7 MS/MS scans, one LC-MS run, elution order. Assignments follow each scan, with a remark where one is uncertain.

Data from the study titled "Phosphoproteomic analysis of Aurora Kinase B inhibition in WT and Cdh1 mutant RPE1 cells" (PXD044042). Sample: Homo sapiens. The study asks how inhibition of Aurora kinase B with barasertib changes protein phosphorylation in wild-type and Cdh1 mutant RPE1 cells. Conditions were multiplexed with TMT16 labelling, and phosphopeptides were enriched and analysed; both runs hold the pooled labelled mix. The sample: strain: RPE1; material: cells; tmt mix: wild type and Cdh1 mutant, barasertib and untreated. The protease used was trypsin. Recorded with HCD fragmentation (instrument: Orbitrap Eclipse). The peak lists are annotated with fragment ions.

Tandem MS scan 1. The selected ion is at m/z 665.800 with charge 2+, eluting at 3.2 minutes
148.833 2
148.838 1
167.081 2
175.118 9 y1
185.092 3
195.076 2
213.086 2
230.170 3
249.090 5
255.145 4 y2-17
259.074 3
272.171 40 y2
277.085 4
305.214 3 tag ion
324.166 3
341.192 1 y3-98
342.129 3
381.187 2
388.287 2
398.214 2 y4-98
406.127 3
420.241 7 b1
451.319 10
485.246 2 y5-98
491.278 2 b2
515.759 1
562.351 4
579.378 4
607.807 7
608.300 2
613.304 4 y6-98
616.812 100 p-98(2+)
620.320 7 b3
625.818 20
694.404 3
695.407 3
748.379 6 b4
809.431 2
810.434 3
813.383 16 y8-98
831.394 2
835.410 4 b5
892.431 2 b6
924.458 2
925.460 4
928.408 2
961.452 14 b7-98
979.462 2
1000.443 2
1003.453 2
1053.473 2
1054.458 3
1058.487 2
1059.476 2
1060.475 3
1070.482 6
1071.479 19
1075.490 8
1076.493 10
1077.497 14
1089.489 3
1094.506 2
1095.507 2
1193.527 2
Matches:
  (+304.21)-DAEQSGS(+79.97)PR | 0.99
Backbone bonds with an ion: 8 of 8
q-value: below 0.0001

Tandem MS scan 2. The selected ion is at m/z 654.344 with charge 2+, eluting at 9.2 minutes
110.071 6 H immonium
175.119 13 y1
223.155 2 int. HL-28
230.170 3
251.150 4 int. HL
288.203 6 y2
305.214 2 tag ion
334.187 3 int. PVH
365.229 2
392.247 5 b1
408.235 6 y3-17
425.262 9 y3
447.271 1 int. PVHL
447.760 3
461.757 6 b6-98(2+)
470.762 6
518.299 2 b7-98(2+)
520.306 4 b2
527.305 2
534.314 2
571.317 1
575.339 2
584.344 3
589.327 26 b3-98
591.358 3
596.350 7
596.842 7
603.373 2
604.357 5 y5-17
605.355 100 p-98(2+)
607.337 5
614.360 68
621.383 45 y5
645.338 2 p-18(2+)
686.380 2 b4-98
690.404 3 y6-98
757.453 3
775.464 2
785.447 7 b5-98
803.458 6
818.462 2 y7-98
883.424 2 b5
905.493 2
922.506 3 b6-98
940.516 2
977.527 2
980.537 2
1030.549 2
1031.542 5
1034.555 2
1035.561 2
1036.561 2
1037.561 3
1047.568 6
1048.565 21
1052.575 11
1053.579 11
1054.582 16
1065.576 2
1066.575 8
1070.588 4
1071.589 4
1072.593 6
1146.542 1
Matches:
  (+304.21)-SQS(+79.97)PVHLR | 0.99
Backbone bonds with an ion: 6 of 7
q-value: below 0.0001

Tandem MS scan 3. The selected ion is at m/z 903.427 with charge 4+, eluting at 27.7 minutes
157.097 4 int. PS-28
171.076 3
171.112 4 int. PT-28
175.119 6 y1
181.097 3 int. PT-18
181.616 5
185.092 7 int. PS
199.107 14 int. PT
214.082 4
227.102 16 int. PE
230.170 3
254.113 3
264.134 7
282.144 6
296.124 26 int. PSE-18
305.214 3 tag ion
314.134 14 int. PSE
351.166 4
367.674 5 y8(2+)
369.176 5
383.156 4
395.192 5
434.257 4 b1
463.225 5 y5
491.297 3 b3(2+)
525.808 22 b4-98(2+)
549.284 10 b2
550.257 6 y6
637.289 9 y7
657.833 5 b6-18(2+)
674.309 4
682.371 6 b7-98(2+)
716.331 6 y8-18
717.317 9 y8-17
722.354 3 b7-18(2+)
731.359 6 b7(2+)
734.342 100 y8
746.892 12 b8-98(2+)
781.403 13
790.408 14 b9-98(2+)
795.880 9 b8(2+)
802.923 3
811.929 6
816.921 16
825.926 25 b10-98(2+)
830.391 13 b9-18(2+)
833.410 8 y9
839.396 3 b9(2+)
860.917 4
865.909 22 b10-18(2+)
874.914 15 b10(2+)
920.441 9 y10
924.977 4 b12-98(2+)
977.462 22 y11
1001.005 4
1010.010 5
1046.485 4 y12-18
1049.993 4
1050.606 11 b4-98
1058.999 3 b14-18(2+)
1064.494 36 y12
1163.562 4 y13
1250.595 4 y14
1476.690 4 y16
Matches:
  (+304.21)-EDK(+304.21)S(+79.97)PSEESAPTTSPESVSGSVPSSGSSGR | 0.98
Backbone bonds with an ion: 19 of 29

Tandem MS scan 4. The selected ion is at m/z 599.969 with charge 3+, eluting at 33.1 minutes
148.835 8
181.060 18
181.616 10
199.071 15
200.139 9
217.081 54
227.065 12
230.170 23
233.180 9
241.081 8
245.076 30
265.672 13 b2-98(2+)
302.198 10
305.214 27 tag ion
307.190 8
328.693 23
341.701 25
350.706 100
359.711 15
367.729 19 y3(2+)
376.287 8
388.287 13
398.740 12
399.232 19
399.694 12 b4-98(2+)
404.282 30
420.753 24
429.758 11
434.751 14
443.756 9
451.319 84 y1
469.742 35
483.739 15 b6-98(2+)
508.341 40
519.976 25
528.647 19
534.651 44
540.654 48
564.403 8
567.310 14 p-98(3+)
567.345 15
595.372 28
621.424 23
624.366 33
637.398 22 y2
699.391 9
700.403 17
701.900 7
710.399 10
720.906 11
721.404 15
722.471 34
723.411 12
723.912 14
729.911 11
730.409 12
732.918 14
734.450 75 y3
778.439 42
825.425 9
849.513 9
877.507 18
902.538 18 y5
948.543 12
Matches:
  (+304.21)-S(+79.97)RTS(+79.97)PAPWK(+304.21) | 0.90
  (+304.21)-S(+79.97)RT(+79.97)SPAPWK(+304.21) | 0.05
Positional isomers that this scan does not fully resolve.
Backbone bonds with an ion: 4 of 8

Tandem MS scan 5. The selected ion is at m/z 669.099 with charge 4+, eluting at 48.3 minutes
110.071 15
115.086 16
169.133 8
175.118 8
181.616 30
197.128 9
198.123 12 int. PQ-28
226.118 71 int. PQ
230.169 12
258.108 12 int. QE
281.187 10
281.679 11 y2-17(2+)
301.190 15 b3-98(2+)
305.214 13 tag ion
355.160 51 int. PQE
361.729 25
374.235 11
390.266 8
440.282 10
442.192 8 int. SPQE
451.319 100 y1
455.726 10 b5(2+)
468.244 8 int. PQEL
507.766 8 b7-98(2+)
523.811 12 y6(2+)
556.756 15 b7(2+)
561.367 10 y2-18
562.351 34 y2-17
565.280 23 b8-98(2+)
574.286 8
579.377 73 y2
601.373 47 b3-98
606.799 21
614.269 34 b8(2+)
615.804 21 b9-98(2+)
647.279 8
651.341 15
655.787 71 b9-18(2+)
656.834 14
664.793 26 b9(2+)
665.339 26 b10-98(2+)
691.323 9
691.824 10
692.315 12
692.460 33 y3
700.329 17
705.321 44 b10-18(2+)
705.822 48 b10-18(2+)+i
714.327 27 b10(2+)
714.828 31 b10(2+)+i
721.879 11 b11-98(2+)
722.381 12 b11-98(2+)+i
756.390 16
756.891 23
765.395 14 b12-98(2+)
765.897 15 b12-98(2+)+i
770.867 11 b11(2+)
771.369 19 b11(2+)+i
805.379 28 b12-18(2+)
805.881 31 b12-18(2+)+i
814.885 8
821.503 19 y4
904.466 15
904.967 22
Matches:
  (+304.21)-RAS(+79.97)PNSDDTVLSPQELQK(+304.21) | 0.99
Backbone bonds with an ion: 11 of 17
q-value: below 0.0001

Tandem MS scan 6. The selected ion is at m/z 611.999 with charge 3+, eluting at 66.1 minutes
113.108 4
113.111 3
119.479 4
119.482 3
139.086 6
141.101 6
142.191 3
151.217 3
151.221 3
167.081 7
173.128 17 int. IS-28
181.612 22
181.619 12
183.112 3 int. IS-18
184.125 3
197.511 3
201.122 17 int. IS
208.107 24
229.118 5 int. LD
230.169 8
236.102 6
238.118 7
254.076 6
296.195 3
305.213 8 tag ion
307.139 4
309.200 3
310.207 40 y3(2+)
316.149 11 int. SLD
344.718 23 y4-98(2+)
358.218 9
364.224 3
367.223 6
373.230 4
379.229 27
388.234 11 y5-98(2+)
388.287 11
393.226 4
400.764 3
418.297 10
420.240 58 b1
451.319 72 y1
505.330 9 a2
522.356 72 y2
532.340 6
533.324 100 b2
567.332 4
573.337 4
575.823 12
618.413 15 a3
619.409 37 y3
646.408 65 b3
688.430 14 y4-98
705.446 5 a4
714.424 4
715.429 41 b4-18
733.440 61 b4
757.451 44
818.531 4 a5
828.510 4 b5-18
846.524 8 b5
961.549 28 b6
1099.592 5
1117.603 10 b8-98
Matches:
  (+304.21)-DLISLDSS(+79.97)PAK(+304.21) | 0.98
Backbone bonds with an ion: 9 of 10

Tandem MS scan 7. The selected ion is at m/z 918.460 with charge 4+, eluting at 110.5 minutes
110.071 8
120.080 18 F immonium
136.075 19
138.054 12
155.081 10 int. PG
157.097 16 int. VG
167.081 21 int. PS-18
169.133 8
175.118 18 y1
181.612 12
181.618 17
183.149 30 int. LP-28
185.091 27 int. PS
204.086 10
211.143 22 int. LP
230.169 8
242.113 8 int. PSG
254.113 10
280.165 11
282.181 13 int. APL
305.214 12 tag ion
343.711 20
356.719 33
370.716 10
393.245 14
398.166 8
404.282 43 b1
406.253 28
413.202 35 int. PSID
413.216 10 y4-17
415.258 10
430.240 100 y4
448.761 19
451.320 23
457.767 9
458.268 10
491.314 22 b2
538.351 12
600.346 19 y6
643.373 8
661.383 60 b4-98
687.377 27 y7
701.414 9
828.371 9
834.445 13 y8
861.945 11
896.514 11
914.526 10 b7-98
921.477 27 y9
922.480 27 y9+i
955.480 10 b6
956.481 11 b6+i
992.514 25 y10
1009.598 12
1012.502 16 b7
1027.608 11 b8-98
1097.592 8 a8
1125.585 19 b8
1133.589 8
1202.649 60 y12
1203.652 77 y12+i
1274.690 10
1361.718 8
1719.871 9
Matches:
  (+304.21)-VSTS(+79.97)PVGLPSIDPSGSSPSSSSAPLASFSGIPGTR | 0.75
  (+304.21)-VST(+79.97)SPVGLPSIDPSGSSPSSSSAPLASFSGIPGTR | 0.15
Positional isomers that this scan does not fully resolve.